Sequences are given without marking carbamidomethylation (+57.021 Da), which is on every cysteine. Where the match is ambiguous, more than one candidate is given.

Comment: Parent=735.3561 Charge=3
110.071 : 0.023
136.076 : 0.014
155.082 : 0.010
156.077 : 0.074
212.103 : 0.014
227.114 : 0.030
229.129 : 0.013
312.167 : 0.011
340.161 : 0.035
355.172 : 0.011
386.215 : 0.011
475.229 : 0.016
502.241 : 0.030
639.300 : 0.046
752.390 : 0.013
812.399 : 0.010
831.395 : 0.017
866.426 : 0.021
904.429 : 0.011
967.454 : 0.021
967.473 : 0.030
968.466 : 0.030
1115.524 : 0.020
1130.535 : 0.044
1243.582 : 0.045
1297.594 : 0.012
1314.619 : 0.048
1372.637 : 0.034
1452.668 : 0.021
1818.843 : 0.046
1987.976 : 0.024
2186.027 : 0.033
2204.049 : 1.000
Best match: none found
Observed mass: 2203.046 Da

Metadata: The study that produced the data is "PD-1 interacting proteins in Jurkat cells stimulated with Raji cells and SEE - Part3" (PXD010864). In terms of species, the sample is from Homo sapiens. Sample conditions: strain: Jurkat T cells with Raji B cells; material: cell lysate; extract: Strep-Tactin affinity purification of PD-1 complexes. Proteolytic enzyme: trypsin. Recorded on Orbitrap Fusion Lumos. Charge deconvolution was applied to those fragments whose charge was readable.